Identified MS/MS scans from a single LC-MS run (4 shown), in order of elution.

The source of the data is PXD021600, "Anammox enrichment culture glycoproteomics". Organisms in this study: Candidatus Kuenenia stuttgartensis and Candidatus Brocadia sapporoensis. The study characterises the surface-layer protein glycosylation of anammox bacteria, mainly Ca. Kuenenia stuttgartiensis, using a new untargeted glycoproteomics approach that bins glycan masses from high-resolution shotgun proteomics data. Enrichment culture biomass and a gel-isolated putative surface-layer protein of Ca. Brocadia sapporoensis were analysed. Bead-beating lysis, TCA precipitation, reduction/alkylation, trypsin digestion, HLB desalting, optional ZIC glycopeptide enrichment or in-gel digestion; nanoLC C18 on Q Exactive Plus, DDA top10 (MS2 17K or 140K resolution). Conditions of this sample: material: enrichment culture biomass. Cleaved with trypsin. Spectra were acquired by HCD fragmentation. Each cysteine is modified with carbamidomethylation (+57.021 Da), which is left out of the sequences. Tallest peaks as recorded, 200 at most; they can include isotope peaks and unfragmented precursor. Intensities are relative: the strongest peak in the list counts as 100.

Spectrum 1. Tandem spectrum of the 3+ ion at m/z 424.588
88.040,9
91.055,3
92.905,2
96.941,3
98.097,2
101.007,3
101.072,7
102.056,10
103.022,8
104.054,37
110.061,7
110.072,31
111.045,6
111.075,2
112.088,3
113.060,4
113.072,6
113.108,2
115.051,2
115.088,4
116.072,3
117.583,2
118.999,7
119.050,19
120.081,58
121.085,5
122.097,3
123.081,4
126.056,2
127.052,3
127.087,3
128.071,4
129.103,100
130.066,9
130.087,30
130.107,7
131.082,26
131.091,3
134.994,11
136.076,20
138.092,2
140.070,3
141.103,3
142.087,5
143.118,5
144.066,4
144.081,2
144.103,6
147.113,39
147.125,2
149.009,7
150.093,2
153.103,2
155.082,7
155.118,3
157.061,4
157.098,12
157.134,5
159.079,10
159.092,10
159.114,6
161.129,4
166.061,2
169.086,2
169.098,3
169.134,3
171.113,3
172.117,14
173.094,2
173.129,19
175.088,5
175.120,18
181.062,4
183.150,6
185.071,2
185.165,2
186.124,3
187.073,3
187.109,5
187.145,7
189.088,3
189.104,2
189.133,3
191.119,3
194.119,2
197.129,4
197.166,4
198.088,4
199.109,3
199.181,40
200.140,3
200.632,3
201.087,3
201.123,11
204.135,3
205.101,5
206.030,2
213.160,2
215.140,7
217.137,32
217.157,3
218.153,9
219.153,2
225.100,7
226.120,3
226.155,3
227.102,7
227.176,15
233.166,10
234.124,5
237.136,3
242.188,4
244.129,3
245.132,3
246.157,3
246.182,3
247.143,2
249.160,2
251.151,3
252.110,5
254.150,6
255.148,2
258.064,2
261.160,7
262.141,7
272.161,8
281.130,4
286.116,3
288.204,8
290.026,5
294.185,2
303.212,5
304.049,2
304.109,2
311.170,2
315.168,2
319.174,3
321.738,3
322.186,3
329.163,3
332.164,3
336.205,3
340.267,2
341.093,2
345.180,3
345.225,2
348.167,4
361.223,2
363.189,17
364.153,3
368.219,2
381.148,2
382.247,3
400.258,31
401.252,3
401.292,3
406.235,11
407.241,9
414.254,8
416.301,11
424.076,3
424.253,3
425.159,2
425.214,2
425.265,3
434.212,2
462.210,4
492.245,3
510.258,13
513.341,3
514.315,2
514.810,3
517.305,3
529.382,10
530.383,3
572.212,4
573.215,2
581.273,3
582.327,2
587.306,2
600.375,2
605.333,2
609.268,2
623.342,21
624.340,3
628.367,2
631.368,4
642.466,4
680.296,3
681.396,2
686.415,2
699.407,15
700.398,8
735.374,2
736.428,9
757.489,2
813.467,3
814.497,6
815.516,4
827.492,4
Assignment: MLSLKGEIPGVK (0.90)
Modifications: none | Bonds covered: 8 of 11
Marked peaks: imm. E = 102.056, imm. M = 104.054, y_1-H2O = 129.103, y_1-NH3 = 130.087, y_1-H2O 13C = 130.107, y_1-NH3 13C = 131.091, y_1 = 147.113, y_4 2+ = 200.632, a_2 = 217.137, b_2 = 245.132, y_2 = 246.182, b_3 = 332.164, y_4-H2O = 382.247, y_4 = 400.258, y_8 2+ = 414.254, y_5 = 513.341, y_10 2+ = 514.315, y_7-H2O = 681.396, y_7 = 699.407

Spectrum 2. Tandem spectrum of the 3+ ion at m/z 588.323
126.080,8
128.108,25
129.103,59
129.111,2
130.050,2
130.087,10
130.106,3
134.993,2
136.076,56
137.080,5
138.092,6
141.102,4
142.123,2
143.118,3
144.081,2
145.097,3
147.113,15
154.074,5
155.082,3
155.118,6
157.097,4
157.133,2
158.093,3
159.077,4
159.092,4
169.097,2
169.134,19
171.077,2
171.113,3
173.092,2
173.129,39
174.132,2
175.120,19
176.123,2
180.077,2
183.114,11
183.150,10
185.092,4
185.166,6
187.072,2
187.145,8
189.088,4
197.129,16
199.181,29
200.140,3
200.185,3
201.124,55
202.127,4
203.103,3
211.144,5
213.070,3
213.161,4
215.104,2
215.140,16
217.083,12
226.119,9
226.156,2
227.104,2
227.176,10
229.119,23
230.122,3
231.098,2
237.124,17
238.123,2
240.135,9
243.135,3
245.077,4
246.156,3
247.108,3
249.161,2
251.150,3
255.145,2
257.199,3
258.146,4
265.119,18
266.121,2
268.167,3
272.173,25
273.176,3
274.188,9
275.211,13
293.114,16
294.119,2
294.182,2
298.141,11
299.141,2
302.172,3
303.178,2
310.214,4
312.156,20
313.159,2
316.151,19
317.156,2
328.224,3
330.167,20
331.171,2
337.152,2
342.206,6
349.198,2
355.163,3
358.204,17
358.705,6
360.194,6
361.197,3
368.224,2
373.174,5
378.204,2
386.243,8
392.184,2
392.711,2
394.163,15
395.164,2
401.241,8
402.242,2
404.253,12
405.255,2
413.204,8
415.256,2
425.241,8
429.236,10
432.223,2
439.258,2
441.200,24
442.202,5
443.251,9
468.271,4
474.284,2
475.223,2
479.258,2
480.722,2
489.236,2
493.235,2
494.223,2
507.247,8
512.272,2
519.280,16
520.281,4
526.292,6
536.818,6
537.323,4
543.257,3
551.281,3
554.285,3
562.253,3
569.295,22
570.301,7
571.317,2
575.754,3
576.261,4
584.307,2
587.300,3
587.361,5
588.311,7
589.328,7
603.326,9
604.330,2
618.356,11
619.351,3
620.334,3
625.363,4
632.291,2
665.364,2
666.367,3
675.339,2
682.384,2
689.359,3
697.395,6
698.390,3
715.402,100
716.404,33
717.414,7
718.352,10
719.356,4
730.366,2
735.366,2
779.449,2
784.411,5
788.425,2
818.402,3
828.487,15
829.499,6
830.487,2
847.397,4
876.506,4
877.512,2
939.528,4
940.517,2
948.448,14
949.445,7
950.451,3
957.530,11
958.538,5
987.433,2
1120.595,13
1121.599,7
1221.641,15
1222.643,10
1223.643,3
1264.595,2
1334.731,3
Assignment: VTDIITYEIPVDEKK (0.99)
Modifications: none | Bonds covered: 12 of 14
Marked peaks: y_1-H2O = 129.103, y_1-NH3 = 130.087, imm. Y = 136.076, imm. Y 13C = 137.080, y_1 = 147.113, internal PV-CO = 169.134, a_2 = 173.129, a_2 13C = 174.132, b_2-H2O = 183.114, internal IP-CO = 183.150, internal IT-CO = 187.145, internal TD-CO = 189.088, internal PV = 197.129, internal II-CO = 199.181, internal II-CO 13C = 200.185, b_2 = 201.124, b_2 13C = 202.127, internal IP = 211.144, internal VD = 215.104, internal IT = 215.140, internal TD = 217.083, internal II = 227.176, internal DI = 229.119, internal DI 13C = 230.122, internal TY-CO = 237.124, internal EK-H2O = 240.135, internal EI = 243.135, internal DE = 245.077, internal TY-H2O = 247.108, y_2-H2O = 257.199, internal EK = 258.146, internal TY = 265.119, internal TY 13C = 266.121, y_2 = 275.211, internal YE = 293.114, internal YE 13C = 294.119, b_3-H2O = 298.141, internal IPV = 310.214, internal PVD = 312.156, internal PVD 13C = 313.159, b_3 = 316.151, b_3 13C = 317.156, internal IIT = 328.224, internal TDI = 330.167, internal TDI 13C = 331.171, internal DII = 342.206, y_6-H2O 2+ = 349.198, internal DEK-H2O = 355.163, y_6 2+ = 358.204, y_6 2+ 13C = 358.705, internal ITY-H2O = 360.194, internal ITY-H2O 13C = 361.197, internal DEK = 373.174, internal ITY = 378.204, y_3-H2O = 386.243, internal TYE = 394.163, internal TYE 13C = 395.164, a_4 = 401.241, a_4 13C = 402.242, y_3 = 404.253, y_3 13C = 405.255, internal IPVD = 425.241, b_4 = 429.236, internal EIPV = 439.258, internal PVDE = 441.200, internal PVDE 13C = 442.202, internal TDII = 443.251, internal ITYE = 507.247, y_4 = 519.280, y_4 13C = 520.281, internal PVDEK = 569.295, internal PVDEK 13C = 570.301, b_6-H2O = 625.363, y_6-H2O = 697.395, y_6 = 715.402, y_6 13C = 716.404, y_6 13C2 = 717.414, b_7-H2O = 788.425, y_7 = 828.487, y_8-H2O = 939.528, y_8 = 957.530, y_8 13C = 958.538, y_9 = 1120.595, y_9 13C = 1121.599, y_10 = 1221.641, y_10 13C = 1222.643, y_10 13C2 = 1223.643, y_11 = 1334.731

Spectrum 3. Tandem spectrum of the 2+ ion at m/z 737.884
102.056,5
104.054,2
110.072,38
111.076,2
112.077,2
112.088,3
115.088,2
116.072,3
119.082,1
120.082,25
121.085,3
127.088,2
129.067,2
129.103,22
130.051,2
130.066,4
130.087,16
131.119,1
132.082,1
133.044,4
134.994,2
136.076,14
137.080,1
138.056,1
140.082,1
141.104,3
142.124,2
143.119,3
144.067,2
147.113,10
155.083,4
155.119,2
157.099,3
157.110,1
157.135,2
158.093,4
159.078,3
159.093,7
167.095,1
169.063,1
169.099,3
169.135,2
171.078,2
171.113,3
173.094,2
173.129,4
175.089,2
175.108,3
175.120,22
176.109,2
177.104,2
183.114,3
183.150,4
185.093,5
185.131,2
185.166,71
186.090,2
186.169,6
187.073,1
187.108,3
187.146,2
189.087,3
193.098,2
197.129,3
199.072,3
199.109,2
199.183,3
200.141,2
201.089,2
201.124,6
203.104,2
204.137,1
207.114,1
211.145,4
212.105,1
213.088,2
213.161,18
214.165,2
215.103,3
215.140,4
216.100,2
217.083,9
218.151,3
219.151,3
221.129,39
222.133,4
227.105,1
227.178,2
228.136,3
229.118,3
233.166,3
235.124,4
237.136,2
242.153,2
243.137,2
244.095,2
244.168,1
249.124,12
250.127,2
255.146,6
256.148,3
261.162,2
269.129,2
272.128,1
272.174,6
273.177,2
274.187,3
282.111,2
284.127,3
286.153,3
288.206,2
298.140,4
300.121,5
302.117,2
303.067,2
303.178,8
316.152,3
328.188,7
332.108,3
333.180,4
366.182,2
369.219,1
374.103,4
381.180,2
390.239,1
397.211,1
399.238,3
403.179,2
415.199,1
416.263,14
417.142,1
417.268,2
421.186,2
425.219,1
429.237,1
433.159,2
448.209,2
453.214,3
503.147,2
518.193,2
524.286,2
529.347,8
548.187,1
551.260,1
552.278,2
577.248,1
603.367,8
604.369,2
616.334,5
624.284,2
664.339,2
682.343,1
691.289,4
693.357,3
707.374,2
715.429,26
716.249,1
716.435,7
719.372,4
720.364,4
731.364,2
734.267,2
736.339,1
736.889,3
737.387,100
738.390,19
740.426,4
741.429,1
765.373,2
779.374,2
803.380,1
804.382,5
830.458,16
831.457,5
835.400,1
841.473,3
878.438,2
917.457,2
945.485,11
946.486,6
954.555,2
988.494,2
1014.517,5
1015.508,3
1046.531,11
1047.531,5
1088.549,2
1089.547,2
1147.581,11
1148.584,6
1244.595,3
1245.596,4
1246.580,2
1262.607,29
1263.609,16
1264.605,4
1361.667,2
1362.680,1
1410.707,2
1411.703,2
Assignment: LVDTTDDWILQR (0.99)
Modifications: none | Bonds covered: 11 of 11
Marked peaks: imm. R-NH3 = 112.088, y_1-H2O = 157.110, y_1-NH3 = 158.093, imm. W = 159.093, y_1 = 175.120, a_2 = 185.166, a_2 13C = 186.169, b_2 = 213.161, b_2 13C = 214.165, y_2-NH3 = 286.153, internal VDT-H2O = 298.140, y_2 = 303.178, internal VDT = 316.152, b_3 = 328.188, internal TDD = 332.108, y_3-NH3 = 399.238, internal DWI = 415.199, y_3 = 416.263, internal DDW = 417.142, y_3 13C = 417.268, b_4 = 429.237, internal DTTD = 433.159, internal TDDW = 518.193, y_4 = 529.347, y_5 = 715.429, y_5 13C = 716.435, y_6 = 830.458, y_6 13C = 831.457, y_7 = 945.485, y_7 13C = 946.486, y_8 = 1046.531, y_8 13C = 1047.531, y_9 = 1147.581, y_9 13C = 1148.584, y_10-H2O = 1244.595, y_10-H2O 13C = 1245.596, y_10 = 1262.607, y_10 13C = 1263.609, y_10 13C2 = 1264.605, y_11 = 1361.667, y_11 13C = 1362.680

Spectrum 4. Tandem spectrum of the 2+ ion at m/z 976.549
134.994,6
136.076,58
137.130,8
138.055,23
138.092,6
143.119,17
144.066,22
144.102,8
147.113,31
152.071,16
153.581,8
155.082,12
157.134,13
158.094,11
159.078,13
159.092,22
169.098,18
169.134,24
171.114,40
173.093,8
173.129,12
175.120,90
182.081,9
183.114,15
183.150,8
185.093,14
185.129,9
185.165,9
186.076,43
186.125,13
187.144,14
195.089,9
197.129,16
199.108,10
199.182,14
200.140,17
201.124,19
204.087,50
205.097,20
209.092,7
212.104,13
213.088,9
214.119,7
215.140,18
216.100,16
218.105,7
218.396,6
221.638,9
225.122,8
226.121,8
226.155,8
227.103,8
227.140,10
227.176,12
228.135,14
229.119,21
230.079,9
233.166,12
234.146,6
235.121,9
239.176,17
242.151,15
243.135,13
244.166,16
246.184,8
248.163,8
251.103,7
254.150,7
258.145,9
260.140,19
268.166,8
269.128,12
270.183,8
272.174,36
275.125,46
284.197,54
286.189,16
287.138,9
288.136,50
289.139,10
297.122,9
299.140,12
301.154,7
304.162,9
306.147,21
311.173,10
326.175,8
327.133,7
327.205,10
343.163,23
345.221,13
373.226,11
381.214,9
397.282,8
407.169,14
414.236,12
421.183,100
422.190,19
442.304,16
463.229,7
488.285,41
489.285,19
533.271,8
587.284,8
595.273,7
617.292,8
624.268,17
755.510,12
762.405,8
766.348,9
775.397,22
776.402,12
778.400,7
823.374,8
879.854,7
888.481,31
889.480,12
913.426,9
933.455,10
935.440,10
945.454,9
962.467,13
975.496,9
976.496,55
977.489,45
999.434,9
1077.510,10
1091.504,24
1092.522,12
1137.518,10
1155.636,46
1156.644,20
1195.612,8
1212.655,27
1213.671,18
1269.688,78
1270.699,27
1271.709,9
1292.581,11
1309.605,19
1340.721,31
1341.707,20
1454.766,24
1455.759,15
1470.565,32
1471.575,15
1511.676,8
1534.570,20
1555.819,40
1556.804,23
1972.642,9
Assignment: VALITNAGGPGIIATDAIER (0.99)
Modifications: none | Bonds covered: 13 of 19
Marked peaks: a_2 = 143.119, y_1-NH3 = 158.094, b_2 = 171.114, y_1 = 175.120, internal GGP = 212.104, internal PGI = 268.166, internal GGPG = 269.128, b_3 = 284.197, y_2-NH3 = 287.138, y_2 = 304.162, b_4 = 397.282, y_4 = 488.285, y_4 13C = 489.285, y_7 = 775.397, y_7 13C = 776.402, y_16 2+ = 778.400, y_8 = 888.481, y_8 13C = 889.480, y_11 = 1155.636, y_11 13C = 1156.644, y_12 = 1212.655, y_13 = 1269.688, y_13 13C = 1270.699, y_13 13C2 = 1271.709, y_14 = 1340.721, y_15 = 1454.766, y_15 13C = 1455.759, y_16 = 1555.819